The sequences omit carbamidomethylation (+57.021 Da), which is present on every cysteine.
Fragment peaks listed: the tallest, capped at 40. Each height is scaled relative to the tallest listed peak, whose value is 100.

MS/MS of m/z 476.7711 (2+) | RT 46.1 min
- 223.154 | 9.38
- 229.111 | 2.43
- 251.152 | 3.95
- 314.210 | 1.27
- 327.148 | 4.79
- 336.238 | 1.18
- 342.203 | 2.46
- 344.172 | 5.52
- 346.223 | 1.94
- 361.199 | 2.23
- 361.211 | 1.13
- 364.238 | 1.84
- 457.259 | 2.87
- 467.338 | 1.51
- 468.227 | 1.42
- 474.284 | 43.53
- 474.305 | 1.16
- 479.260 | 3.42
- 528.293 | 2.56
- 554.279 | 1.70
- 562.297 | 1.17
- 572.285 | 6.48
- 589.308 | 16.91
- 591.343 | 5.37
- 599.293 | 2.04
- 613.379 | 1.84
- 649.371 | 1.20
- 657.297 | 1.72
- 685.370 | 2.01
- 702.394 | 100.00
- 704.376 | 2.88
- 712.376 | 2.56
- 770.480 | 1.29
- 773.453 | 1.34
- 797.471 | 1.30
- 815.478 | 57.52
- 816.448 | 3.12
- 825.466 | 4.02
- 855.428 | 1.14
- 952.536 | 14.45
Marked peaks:
361.199 → y2+ +WR
474.284 → y3+ +L
589.308 → y4+ +D
702.394 → y5+ +I
815.478 → y6+ +I
251.152 → b2+ +HI
364.238 → b3+ +I
479.260 → b4+ +D
344.172 → y2-NH3+
457.259 → y3-NH3+
572.285 → y4-NH3+
685.370 → y5-NH3+
797.471 → y6-H2O+
346.223 → b3-H2O+
223.154 → a2+
336.238 → a3+
952.536 → precursor+
342.203 → int. IID
Best candidate: HIIDLWR [firm]
Formula: C45H69N13O10
Monoisotopic mass: 951.5290 Da
Precursor error: -1.5 ppm
Share of listed intensity explained: 85%
Cleavages seen: 5 of 6
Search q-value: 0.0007
Observed mass: 951.528 Da
Residues the ladder does not order: W6-R7

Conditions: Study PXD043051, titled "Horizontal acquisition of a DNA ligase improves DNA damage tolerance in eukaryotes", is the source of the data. The sample material stems from Adineta vaga. Sample conditions: material: whole animal soluble protein extract. Digestion protease: trypsin. Acquired on timsTOF Pro.